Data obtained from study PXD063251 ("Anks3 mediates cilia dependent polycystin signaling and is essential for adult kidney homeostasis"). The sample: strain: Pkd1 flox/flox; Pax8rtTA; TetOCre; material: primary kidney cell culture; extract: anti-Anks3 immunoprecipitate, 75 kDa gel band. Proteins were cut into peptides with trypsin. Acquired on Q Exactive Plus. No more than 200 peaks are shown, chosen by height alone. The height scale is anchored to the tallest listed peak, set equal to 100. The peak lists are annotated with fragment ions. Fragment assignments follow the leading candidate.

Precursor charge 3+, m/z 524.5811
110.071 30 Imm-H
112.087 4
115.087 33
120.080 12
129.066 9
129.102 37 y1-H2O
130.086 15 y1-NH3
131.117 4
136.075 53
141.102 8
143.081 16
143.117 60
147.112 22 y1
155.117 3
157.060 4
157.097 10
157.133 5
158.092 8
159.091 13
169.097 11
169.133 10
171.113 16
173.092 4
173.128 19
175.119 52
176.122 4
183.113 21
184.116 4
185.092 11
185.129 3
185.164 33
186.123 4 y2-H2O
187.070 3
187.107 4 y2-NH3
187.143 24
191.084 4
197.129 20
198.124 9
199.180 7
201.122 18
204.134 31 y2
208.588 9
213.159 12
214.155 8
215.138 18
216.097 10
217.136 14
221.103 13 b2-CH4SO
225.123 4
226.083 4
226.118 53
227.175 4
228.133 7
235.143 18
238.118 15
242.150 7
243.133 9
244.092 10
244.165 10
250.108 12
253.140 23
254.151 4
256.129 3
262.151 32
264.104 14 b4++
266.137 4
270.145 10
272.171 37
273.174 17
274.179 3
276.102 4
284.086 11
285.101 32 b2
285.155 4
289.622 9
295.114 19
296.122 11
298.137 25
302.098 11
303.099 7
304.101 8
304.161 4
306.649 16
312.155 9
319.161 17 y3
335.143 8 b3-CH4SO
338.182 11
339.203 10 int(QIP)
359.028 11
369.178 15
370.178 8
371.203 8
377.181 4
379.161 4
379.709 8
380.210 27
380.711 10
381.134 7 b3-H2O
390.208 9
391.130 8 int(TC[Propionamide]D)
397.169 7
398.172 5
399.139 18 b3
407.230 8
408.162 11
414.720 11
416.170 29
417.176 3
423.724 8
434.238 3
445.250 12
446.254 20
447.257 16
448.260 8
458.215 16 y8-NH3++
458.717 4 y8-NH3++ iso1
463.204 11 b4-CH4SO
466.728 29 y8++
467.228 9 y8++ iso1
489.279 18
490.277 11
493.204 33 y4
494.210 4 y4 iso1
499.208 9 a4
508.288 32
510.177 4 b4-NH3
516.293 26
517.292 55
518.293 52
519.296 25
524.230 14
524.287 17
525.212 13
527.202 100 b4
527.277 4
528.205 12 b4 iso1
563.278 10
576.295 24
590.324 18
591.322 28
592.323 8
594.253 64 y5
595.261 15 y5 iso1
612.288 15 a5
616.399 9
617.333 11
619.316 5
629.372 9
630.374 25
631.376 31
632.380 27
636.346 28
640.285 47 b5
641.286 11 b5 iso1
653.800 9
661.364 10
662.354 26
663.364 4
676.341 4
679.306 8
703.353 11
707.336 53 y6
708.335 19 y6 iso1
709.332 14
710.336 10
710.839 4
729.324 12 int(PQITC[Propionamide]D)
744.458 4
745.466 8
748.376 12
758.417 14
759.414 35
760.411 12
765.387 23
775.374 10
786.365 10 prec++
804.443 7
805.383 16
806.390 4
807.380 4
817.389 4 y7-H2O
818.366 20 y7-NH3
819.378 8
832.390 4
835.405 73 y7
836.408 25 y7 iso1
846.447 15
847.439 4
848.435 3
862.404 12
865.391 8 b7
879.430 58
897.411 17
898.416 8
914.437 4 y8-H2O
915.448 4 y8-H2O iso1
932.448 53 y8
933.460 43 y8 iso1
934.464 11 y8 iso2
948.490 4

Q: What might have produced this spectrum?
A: M[Oxidation]HNQIPQITC[Propionamide]DGK
Est. probability: 90%

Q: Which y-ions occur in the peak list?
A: y1, y2, y3, y4, y5, y6, y7 and y8.